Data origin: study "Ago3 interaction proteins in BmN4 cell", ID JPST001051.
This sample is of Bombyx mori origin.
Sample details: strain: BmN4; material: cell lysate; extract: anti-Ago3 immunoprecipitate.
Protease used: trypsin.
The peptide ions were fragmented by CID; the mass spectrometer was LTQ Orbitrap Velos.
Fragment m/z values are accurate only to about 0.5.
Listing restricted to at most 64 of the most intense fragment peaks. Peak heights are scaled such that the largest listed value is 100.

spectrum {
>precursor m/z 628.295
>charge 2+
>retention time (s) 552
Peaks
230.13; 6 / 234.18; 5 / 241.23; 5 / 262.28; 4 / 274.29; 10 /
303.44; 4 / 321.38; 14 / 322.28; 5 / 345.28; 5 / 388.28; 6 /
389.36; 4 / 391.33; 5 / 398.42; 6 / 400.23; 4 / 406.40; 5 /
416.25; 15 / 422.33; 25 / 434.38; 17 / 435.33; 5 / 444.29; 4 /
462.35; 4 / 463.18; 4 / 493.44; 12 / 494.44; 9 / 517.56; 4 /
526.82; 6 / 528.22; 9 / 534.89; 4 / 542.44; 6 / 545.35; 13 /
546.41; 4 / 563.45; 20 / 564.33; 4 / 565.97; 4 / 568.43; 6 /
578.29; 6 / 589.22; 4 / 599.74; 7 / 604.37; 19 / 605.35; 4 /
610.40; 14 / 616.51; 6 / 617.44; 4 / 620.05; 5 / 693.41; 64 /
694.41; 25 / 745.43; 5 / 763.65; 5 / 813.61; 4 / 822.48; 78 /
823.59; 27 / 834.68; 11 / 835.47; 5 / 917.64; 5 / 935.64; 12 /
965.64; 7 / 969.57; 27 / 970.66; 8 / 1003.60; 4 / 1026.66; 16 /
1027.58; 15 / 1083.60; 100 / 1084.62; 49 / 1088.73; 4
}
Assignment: TAGGFEAEATSSK (99%)
Mods: none | Theoretical neutral mass: 1254.5728 Da | Neutral mass: 1254.575 Da | Residues whose order the peaks leave open: T1-A2, A7-E8, S12-K13
Fragment ions: 234.18: y(2); 321.38: y(3); 406.40: a(5); 416.25: b(5)-H2O; 422.33: y(4); 434.38: b(5); 435.33: b(5) isotope; 493.44: y(5); 542.44: y(11) 2+; 545.35: b(6)-H2O; 546.41: b(6)-H2O isotope; 563.45: b(6); 564.33: b(6) isotope; 604.37: y(6)-H2O; 616.51: b(7)-H2O; 693.41: y(7); 694.41: y(7) isotope; 745.43: b(8)-H2O; 763.65: b(8); 822.48: y(8); 823.59: y(8) isotope; 834.68: b(9); 917.64: b(10)-H2O; 935.64: b(10); 969.57: y(9); 970.66: y(9) isotope; 1026.66: y(10); 1083.60: y(11); 1084.62: y(11) isotope